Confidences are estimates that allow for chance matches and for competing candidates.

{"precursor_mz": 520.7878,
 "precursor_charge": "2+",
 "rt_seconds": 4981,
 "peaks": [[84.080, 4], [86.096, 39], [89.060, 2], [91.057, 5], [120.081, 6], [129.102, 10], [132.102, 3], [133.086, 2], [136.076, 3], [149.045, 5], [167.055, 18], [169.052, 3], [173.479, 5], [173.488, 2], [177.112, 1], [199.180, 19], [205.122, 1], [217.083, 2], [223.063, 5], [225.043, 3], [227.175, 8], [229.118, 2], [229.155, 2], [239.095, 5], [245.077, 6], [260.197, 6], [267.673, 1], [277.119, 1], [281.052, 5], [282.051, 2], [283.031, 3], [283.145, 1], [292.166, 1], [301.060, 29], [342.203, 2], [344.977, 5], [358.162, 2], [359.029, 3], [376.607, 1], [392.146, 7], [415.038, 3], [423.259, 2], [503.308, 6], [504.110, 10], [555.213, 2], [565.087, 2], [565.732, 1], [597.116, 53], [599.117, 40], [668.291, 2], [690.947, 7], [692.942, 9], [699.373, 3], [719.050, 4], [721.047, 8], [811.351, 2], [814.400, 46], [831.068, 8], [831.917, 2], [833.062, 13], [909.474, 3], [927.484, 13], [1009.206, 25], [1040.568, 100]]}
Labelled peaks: y1 132.102, y2 260.197, y3 423.259, y5 699.373, y6 814.400, y7 927.484, b2 227.175, b3 342.203, b7 909.474, a2 199.180, precursor 1040.568, int LDE 358.162, int DEF 392.146, int DEFY 555.213, K-NH3 immonium 84.080, L/I immonium 86.096, F immonium 120.081, Y immonium 136.076
Putative IDs:
  LLDEFYKL (98%)
Mods: none | Formula: C51H77N9O14 | Precursor error: +2.0 ppm | Intensity explained: 45% | Protein: Caprin-1 (CAPRIN1, Q14444) | Residues: 185-192 | Species: Homo sapiens | Measured neutral mass: 1039.561 Da | Residues the ladder does not order: E4-F5

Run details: Source organism: Homo sapiens. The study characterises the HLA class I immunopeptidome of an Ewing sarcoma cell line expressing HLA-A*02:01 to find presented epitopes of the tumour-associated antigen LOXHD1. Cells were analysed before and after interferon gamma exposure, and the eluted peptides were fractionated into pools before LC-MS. Sample details: run type: fraction series; strain: SK-N-MC expressing HLA-A*02:01; material: cells; health: Ewing sarcoma; treatment: untreated; extract: HLA class I peptides (bb7.2 immunoprecipitation); fraction: 10. Which protease was used? None; the peptides were measured undigested. The experiment used Orbitrap Fusion as its mass spectrometer.